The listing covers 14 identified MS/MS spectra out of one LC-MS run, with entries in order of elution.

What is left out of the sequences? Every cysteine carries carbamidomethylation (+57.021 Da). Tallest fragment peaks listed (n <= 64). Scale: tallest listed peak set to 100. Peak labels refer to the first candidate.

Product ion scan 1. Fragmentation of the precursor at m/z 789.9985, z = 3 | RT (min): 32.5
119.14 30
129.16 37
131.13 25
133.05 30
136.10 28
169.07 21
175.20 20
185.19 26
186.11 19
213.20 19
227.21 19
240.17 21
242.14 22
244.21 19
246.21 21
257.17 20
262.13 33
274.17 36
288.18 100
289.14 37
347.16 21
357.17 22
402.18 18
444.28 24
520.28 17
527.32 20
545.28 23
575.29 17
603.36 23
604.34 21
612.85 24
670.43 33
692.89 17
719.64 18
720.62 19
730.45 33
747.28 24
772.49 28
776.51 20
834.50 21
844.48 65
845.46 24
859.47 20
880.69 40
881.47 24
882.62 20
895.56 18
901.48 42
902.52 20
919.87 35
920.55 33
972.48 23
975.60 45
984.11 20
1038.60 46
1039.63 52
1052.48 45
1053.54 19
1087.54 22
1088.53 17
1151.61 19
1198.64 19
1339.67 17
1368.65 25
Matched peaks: 444.28: y3 +HCK, 545.28: y4 +T, 730.45: y6 +GQ, 859.47: y7 +E, 972.48: y8 +L, 1087.54: y9 +D, 880.69: y15++, 262.13: b2 +TC, 129.16: y1-H2O, 527.32: y4-H2O, 136.10: imm Y, 1088.53: y9 13C
Ranking:
1. TCADCPVGQYQDLEGQTHCK selected as M+1 [90%]
Intensity explained: 18%

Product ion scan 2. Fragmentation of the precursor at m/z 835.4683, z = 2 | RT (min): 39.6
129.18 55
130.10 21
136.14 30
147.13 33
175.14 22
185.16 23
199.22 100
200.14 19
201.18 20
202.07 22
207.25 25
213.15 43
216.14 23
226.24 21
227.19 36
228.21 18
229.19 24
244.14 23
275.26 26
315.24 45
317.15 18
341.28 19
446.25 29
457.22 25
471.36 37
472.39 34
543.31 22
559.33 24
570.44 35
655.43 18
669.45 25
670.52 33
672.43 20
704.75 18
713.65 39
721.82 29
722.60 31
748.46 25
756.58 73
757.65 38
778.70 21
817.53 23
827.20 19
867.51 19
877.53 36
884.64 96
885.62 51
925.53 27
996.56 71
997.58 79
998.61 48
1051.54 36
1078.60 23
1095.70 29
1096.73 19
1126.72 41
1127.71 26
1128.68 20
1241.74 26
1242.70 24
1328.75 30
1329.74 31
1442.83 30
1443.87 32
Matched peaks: 147.13: y1 +K, 315.24: y3 +PA, 471.36: y4 +R, 570.44: y5 +V, 669.45: y6 +V, 756.58: y7 +S, 884.64: y8 +Q, 997.58: y9 +I, 1126.72: y10 +E, 1241.74: y11 +D, 1328.75: y12 +S, 1442.83: y13 +N, 778.70: y14++ +I, 227.19: b2 +LI, 341.28: b3 +N, 543.31: b5 +SD, 672.43: b6 +E, 129.18: y1-H2O, 201.18: y2-NH3, 867.51: y8-NH3, 655.43: b6-NH3, 199.22: a2, 757.65: y7 13C, 885.62: y8 13C, 998.61: y9 13C, 1127.71: y10 13C, 1242.70: y11 13C, 1329.74: y12 13C, 1443.87: y13 13C
Ranking:
1. LINSDEIQSVVRPAK selected as M+1 [99%]
Intensity explained: 54%; Source protein: Large ribosomal subunit protein uL4 C-terminal domain-containing protein (A0A913Y4R5)

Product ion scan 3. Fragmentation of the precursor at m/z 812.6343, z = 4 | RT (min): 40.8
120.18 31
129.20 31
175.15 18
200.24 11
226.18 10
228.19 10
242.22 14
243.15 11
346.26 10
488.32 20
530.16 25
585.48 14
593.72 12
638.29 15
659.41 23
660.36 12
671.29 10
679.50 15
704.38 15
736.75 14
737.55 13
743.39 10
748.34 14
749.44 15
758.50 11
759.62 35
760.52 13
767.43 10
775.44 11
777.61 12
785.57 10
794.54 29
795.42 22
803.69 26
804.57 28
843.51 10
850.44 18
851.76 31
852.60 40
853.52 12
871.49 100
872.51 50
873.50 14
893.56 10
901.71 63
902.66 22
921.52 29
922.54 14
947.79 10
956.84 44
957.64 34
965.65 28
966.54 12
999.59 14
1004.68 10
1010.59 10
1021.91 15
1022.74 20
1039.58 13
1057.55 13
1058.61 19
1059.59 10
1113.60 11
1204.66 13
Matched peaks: 175.15: y1 +R, 530.16: y4 +NQI, 659.41: y5 +E, 871.49: y7 +PD, 999.59: y8 +K, 1113.60: y9 +N, 679.50: y11++ +DE, 794.54: y13++ +DD, 851.76: y14++ +D, 901.71: y15++ +V, 965.65: y16++ +Q, 1021.91: y17++ +L, 228.19: b2 +VK, 1057.55: b10, 1204.66: b11 +F, 1039.58: b10-H2O, 1058.61: b19-H2O++, 200.24: a2, 120.18: imm F, 660.36: y5 13C, 872.51: y7 13C
Ranking:
1. VKSVNNQAESFLQVDDDDENKPDENQIR selected as M+1 [99%]
Intensity explained: 43%

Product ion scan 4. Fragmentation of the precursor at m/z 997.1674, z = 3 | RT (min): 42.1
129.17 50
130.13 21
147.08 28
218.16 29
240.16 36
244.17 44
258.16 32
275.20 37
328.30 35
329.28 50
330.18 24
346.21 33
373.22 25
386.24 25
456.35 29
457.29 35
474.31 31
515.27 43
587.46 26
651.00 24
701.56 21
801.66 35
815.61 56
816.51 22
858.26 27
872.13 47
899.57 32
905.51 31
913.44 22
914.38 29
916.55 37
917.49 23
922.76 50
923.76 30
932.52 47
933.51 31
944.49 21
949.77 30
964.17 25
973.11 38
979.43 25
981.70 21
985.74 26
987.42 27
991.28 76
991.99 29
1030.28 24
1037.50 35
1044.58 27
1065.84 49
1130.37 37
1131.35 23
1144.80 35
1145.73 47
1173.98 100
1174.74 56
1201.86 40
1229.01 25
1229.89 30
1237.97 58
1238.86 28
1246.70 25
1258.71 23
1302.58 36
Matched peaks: 147.08: y1 +K, 218.16: y2 +A, 346.21: y3 +Q, 474.31: y4 +Q, 587.46: y5 +L, 701.56: y6 +N, 916.55: y8 +TN, 1044.58: y9 +Q, 1145.73: y10 +T, 1246.70: y11 +T, 1030.28: y18++, 1065.84: y19++ +A, 1130.37: y20++ +E, 1173.98: y21++ +S, 1237.97: y22++ +K, 1302.58: y23++ +E, 949.77: y25+++ +DQ, 258.16: b3 +AAD, 386.24: b4 +Q, 515.27: b5 +E, 651.00: b12++, 872.13: b16++, 922.76: b17++ +T, 973.11: b18++ +T, 1037.50: b19++ +Q, 1201.86: b22++ +TNN, 801.66: b22+++, 129.17: y1-H2O, 328.30: y3-H2O, 456.35: y4-H2O, 240.16: b3-H2O, 964.17: b18-H2O++, 815.61: y7 or b15++, 913.44: b9-NH3 or b17-H2O++, 1144.80: b21++ or b11, 991.28: prec-H2O+++, 917.49: y8 13C
Ranking:
1. AADQEKSEAVDRVTELTTQTNNLQQAK selected as M+1 [99%]
Intensity explained: 63%

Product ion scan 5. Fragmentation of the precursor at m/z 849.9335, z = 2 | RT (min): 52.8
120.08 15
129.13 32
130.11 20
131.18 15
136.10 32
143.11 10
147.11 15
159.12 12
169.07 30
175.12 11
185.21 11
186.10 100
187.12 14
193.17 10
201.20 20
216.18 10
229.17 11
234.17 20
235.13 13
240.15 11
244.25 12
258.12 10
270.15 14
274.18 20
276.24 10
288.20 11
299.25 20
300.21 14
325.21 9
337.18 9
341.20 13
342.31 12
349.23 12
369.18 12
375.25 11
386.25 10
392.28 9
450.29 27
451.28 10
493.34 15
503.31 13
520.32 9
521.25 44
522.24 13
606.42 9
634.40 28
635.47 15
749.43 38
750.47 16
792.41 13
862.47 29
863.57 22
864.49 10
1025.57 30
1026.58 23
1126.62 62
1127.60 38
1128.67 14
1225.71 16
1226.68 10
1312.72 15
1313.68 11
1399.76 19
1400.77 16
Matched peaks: 147.11: y1 +K, 234.17: y2 +S, 349.23: y3 +D, 450.29: y4 +T, 521.25: y5 +A, 634.40: y6 +I, 749.43: y7 +D, 862.47: y8 +I, 1025.57: y9 +Y, 1126.62: y10 +T, 1225.71: y11 +V, 1312.72: y12 +S, 1399.76: y13 +S, 186.10: b2 +GQ, 299.25: b3 +L, 386.25: b4 +S, 129.13: y1-H2O, 216.18: y2-H2O, 503.31: y5-H2O, 169.07: b2-NH3, 369.18: b4-NH3, 136.10: imm Y, 451.28: y4 13C, 522.24: y5 13C, 635.47: y6 13C, 750.47: y7 13C, 1026.58: y9 13C, 1127.60: y10 13C, 1226.68: y11 13C, 1313.68: y12 13C, 1400.77: y13 13C
Ranking:
1. GQLSSVTYIDIATDSK selected as M+1 [99%]
Intensity explained: 65%; Source protein: SH3 domain-binding glutamic acid-rich-like protein 3 (A0A913X8Y3)

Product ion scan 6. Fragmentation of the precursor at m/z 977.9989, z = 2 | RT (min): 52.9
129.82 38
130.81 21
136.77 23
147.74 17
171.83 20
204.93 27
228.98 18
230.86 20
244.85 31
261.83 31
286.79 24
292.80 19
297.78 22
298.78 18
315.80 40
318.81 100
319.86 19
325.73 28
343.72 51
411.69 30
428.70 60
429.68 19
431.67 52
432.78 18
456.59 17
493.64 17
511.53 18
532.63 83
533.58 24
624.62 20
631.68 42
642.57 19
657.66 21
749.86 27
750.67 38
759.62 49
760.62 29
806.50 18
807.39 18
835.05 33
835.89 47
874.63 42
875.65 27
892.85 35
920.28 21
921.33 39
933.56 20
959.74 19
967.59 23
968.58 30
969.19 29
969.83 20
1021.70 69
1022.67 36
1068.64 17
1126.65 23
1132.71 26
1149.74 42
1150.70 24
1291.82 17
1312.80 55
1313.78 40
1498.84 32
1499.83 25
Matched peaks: 631.68: y7, 759.62: y8 +K, 874.63: y9 +D, 1021.70: y10 +F, 511.53: y10++, 1149.74: y11 +Q, 1312.80: y12 +Y, 1498.84: y14 +GE, 806.50: y15++ +L, 835.05: y16++ +G, 892.85: y17++ +D, 921.33: y18++ +G, 642.57: b7, 933.56: b9 +YQ, 1132.71: y11-NH3, 968.58: prec-H2O++, 760.62: y8 13C, 875.65: y9 13C, 1022.67: y10 13C, 1150.70: y11 13C, 1313.78: y12 13C, 1499.83: y14 13C
Ranking:
1. LGDGLGEYQFDKVTLGGGK selected as M+1 [99%]
Intensity explained: 38%; Source protein: Ferritin (A0A913XQE5)

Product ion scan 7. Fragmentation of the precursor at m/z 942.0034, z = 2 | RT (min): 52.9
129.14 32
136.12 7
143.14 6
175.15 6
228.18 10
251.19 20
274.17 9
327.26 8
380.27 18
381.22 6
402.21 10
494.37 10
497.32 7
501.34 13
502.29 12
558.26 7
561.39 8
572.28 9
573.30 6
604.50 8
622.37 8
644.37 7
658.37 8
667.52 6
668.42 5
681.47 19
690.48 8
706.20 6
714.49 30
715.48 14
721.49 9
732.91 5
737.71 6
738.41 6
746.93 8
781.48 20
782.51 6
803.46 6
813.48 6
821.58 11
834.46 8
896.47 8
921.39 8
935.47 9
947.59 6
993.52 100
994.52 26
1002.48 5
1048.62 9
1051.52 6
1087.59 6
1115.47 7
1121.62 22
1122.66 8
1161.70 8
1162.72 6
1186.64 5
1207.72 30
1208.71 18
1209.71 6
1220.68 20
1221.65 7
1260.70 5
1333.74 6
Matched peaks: 821.58: y8, 935.47: y9 +N, 1048.62: y10 +L, 1161.70: y11 +L, 1260.70: y12 +V, 251.19: b2 +LH, 380.27: b3 +E, 622.37: b5 +LE, 721.49: b6 +V, 834.46: b7 +L, 947.59: b8 +L, 732.91: b13++, 129.14: y1-H2O, 803.46: y8-H2O, 604.50: b5-H2O, 1207.72: a11, 381.22: b3 13C, 1162.72: y11 13C
Ranking:
1. LHELEVLLNSSNDSIAK selected as M+1 [99%]
Intensity explained: 28%; Source protein: Uncharacterized protein (A0A913XQA7)

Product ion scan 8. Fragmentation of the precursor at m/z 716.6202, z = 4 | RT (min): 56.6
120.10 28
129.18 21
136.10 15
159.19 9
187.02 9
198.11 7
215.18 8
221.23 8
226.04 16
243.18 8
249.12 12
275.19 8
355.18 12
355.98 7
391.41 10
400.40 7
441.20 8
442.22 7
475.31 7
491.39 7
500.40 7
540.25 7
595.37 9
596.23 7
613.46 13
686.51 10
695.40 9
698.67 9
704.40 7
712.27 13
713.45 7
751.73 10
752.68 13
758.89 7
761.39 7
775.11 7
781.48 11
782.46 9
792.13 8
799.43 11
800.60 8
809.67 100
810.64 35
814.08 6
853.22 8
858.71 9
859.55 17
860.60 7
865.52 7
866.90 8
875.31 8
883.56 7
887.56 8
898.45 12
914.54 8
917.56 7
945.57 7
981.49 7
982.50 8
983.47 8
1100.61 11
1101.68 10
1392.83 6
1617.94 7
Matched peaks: 275.19: y2 +KK, 475.31: y4 +TV, 914.54: y7 +YYL, 1100.61: y9 +GE, 1392.83: y11 +EY, 1617.94: y13 +PQ, 809.67: y13++, 540.25: y13+++, 983.47: y16++ +TFV, 243.18: b2 +KN, 613.46: b6, 799.43: b8 +VS, 400.40: b8++, 898.45: b9 +V, 500.40: b10++ +T, 129.18: y1-H2O, 226.04: b2-NH3, 595.37: b6-H2O, 695.40: b7-NH3, 781.48: b8-H2O, 981.49: b10-H2O, 982.50: b10-NH3, 215.18: a2, 751.73: y6 or y12-H2O++, 120.10: imm F, 136.10: imm Y
Ranking:
1. KNPDGTVSVTFVPQEYGEYYLTVKK selected as M+1 [98%]
Intensity explained: 51%; Source protein: Calponin-homology (CH) domain-containing protein (A0A913WYH0)

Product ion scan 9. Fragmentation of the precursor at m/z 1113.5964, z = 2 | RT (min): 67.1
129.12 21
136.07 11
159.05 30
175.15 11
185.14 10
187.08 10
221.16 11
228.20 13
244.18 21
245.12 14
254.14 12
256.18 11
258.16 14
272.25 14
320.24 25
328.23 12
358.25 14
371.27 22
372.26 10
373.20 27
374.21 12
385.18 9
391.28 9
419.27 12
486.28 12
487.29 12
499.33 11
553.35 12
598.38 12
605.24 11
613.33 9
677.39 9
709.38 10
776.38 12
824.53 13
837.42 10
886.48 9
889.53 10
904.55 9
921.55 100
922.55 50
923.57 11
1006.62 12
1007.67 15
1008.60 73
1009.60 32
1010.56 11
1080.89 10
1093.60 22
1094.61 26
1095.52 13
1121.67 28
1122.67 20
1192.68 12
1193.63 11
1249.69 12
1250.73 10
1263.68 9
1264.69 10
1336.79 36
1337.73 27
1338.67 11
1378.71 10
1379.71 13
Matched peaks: 175.15: y1 +R, 371.27: y3 +PV, 499.33: y4 +Q, 598.38: y5 +V, 824.53: y7 +PE, 921.55: y8 +P, 1008.60: y9 +S, 1121.67: y10 +L, 1249.69: y11 +Q, 1336.79: y12 +S, 221.16: b2 +YG, 320.24: b3 +V, 419.27: b4 +V, 776.38: b7 +LDE, 889.53: b8 +I, 256.18: y2-H2O, 391.28: a4, 922.55: y8 13C, 1009.60: y9 13C, 1122.67: y10 13C, 1250.73: y11 13C, 1337.73: y12 13C
Ranking:
1. YGVVLDEISQLSPPEVQPVR selected as M+1 [99%]
Intensity explained: 50%; Source protein: Coatomer subunit epsilon (A0A913X3R3)

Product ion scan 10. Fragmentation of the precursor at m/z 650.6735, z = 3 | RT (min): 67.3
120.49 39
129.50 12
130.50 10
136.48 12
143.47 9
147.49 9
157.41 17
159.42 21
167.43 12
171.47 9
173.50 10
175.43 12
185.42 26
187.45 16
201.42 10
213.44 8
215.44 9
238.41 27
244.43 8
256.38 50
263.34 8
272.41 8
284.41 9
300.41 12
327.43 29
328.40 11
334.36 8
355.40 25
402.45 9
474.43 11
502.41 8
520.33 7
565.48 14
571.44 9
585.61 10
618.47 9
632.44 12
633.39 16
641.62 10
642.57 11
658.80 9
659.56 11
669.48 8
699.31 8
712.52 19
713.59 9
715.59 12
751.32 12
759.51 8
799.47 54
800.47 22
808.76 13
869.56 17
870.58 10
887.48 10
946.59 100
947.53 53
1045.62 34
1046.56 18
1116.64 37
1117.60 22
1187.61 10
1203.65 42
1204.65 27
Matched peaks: 173.50: y3++ +VVK, 402.45: y4 +G, 869.56: y8, 585.61: y11++ +DNA, 658.80: y12++ +F, 715.59: y13++ +L, 751.32: y14++ +A, 808.76: y15++ +D, 334.36: b3 +DAF, 520.33: b5 +DA, 633.39: b6 +L, 799.47: y15-H2O++, 120.49: imm F, 870.58: y8 13C
Ranking:
1. DAFDALFDNAPEKLGVVK selected as M+1 [99%]
Intensity explained: 20%; Source protein: Calponin-homology (CH) domain-containing protein (A0A913WQX3)

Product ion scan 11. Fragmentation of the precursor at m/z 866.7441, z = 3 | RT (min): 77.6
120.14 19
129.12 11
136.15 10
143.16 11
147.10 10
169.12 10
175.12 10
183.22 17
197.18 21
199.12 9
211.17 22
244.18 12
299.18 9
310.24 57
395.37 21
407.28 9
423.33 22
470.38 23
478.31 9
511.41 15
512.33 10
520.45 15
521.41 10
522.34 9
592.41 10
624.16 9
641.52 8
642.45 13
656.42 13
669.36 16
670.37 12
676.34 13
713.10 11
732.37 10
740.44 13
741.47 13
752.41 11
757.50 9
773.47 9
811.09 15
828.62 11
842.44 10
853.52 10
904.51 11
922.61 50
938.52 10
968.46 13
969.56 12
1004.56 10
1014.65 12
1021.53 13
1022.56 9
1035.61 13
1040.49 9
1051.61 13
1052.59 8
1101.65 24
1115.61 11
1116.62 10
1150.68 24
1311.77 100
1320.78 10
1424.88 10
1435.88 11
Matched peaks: 175.12: y1 +R, 669.36: y5, 740.44: y6 +A, 853.52: y7 +L, 968.46: y8 +D, 1115.61: y9 +F, 922.61: y16++, 592.41: b6, 752.41: b7 +C, 938.52: b9 +GE, 520.45: b10++ +T, 641.52: b12++ +IE, 1021.53: b10-H2O, 732.37: b14-H2O++, 120.14: imm F, 1022.56: b10-H2O 13C, 1116.62: y9 13C
Ranking:
1. NHGIVACGETIEEAFDLAFM(ox)TVR selected as M+2 [99%]
Intensity explained: 25%; Source protein: Class II aldolase/adducin N-terminal domain-containing protein (A0A913WXE9)

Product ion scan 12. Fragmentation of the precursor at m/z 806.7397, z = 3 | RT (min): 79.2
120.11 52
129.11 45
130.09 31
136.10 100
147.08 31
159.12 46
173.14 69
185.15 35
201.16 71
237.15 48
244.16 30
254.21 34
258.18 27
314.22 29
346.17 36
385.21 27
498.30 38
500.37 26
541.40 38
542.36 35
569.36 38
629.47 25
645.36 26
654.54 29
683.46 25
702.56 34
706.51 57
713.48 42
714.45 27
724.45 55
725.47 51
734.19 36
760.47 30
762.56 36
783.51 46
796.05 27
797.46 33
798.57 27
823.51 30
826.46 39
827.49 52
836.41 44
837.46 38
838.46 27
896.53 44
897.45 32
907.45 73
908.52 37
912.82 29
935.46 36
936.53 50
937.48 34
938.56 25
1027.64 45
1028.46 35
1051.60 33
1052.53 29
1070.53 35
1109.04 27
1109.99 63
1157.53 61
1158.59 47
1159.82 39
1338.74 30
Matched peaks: 147.08: y1 +K, 724.45: y6, 823.51: y7 +V, 936.53: y8 +L, 1051.60: y9 +D, 1338.74: y11 +TW, 734.19: y12++ +K, 912.82: y15++ +DEI, 1027.64: y17++ +TE, 1109.04: y18++ +Y, 201.16: b2 +VT, 129.11: y1-H2O, 173.14: a2, 120.11: imm F, 136.10: imm Y, 159.12: imm W, 937.48: y8 13C
Ranking:
1. VTYTEDEIKTWDLVFSELTK selected as M+1 [99%]
Intensity explained: 31%; Source protein: phenylalanine 4-monooxygenase (A0A913YE33)

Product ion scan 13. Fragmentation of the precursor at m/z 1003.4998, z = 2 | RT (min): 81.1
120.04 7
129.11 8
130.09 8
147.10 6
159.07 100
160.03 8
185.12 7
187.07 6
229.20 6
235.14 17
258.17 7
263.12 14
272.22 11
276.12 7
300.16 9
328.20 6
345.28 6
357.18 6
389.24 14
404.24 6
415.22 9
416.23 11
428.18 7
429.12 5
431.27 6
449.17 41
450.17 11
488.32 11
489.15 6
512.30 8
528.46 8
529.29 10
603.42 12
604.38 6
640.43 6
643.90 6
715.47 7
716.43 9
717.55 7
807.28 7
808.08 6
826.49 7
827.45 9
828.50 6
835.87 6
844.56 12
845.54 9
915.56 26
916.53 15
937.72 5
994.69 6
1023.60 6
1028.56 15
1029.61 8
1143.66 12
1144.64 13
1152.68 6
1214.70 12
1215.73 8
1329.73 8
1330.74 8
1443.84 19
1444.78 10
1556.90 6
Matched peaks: 147.10: y1 +K, 276.12: y2 +E, 389.24: y3 +L, 488.32: y4 +V, 603.42: y5 +D, 716.43: y6 +L, 844.56: y7 +Q, 915.56: y8 +A, 1028.56: y9 +I, 1143.66: y10 +D, 1214.70: y11 +A, 1329.73: y12 +D, 1443.84: y13 +N, 1556.90: y14 +I, 263.12: b2 +DF, 449.17: b3 +W, 129.11: y1-H2O, 258.17: y2-H2O, 826.49: y7-H2O, 827.45: y7-NH3, 431.27: b3-H2O, 235.14: a2, 120.04: imm F, 159.07: imm W, 450.17: b3 13C, 604.38: y5 13C, 828.50: y7-NH3 13C, 916.53: y8 13C, 1029.61: y9 13C, 1215.73: y11 13C, 1330.74: y12 13C, 1444.78: y13 13C
Ranking:
1. DFWINDADIAQLDVLEK selected as M+1 [99%]
Intensity explained: 66%; Source protein: DSBA-like thioredoxin domain-containing protein (A0A913XFG3)

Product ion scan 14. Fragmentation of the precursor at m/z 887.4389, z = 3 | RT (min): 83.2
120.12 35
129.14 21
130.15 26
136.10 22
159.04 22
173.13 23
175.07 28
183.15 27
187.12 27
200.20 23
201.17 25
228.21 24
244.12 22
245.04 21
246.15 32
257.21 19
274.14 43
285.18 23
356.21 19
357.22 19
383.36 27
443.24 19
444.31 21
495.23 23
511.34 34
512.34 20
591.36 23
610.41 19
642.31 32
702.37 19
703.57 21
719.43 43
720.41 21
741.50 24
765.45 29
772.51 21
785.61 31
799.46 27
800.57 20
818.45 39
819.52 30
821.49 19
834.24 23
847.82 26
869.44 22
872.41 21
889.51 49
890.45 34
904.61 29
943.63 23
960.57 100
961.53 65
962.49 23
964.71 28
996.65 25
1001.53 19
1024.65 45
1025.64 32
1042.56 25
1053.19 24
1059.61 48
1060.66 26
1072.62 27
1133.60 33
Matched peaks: 175.07: y1 +R, 591.36: y5, 818.45: y7 +VQ, 889.51: y8 +A, 960.57: y9 +A, 1059.61: y10 +V, 785.61: y15++, 228.21: b2 +NL, 356.21: b3 +Q, 443.24: b4 +S, 444.31: y4-H2O, 1042.56: y10-NH3, 772.51: b7-H2O, 1001.53: b9-NH3, 200.20: a2, 702.37: b6-NH3 or y6-NH3, 719.43: y6 or b6, 120.12: imm F, 890.45: y8 13C, 961.53: y9 13C, 1060.66: y10 13C
Ranking:
1. NLQSFEADLAPLGNEVAAVQEEASR selected as M+2 [90%]
Intensity explained: 39%

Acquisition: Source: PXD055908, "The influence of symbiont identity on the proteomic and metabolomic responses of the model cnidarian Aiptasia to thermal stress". Taxonomy: Exaiptasia diaphana. Experimental condition: material: host tissue fraction (symbionts removed). Protein digestion was performed with trypsin. Peptides were fragmented with HCD and the spectra were recorded on Orbitrap Fusion Lumos. The fragment scans are low resolution (about ±0.5 m/z).